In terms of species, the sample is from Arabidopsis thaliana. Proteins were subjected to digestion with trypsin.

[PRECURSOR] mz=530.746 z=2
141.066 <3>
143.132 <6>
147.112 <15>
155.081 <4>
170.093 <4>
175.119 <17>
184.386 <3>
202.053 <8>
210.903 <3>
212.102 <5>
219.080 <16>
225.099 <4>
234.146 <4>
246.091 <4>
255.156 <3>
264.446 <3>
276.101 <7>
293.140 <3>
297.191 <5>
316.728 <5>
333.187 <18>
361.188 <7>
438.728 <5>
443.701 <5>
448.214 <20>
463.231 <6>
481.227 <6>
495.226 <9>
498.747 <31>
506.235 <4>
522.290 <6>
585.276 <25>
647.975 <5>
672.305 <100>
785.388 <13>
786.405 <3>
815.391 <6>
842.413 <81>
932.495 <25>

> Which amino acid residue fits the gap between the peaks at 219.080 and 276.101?
A residue mass of 57.021, that of glycine (G), matches the observed gap of 57.021.

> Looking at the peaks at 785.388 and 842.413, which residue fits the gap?
They sit 57.025 apart, and that matches glycine (G) (residue mass 57.021).

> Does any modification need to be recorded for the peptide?
Yes, oxidation on M2.

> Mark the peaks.
- y1, 175.119
- y3, 333.187
- y4, 448.214
- y5, 585.276
- y5++, 293.140
- y6, 672.305
- y7, 785.388
- y8, 842.413
- y9++, 495.226
- b2, 219.080
- b3, 276.101
- y9-CH4SO++, 463.231
- b2-CH4SO, 155.081
- b3-CH4SO, 212.102
- prec-CH4SO++, 498.747
- int(SH), 225.099

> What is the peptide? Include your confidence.
AM[Oxidation]GISHDSAR
Match probability: 99%

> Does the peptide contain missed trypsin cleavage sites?
Missed cleavages: none.

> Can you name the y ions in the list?
y1, y3, y4, y5, y6, y7, y8 and y9.